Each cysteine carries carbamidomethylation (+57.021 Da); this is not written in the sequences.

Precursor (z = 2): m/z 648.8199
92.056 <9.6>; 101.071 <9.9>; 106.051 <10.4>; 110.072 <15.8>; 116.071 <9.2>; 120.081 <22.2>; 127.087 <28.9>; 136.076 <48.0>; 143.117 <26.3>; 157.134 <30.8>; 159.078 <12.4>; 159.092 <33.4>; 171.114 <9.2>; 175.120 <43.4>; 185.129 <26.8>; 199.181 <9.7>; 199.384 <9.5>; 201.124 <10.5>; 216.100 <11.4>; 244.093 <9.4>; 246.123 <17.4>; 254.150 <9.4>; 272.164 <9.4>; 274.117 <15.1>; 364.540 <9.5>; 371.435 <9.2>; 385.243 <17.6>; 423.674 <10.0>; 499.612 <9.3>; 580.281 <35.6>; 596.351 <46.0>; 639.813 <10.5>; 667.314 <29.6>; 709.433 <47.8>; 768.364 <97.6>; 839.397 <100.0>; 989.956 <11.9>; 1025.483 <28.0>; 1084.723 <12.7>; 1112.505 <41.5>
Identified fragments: 839.397 y9+, 768.364 y8+, 175.120 y1+, 1112.505 y11+, 580.281 y6+, 159.092 imm(W), 157.134 a2+, 667.314 y7+, 1025.483 y10+, 185.129 b2+, 120.081 imm(F), 246.123 internal-SW-CO, 274.117 internal-SW, 201.124 internal-LS, 639.813 precursor-H2O++, 272.164 b3+, 254.150 b3-H2O+
Proposed sequence: ALSWATSGGSGFR
Posterior probability: 99%
Other contenders: nothing close
Formula: C57H85N17O18 | Calculated monoisotopic mass: 1295.6258 Da | Precursor mass error: -0.5 ppm | Species: Pseudomonas aeruginosa | Residues the ladder does not order: A1-L2, G8-F12

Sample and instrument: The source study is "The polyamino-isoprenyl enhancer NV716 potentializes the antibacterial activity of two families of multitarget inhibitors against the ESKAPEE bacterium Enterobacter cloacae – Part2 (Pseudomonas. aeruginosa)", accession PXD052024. The material is from Pseudomonas aeruginosa BWHPSA046. Sample conditions: strain: PAO1; material: total cell lysate; extract: streptavidin enrichment of desthiobiotin-clicked proteins. Digest: trypsin. Spectra were acquired on Q Exactive Plus. Fragment peaks have been charge-reduced to 1+ wherever their charge could be determined.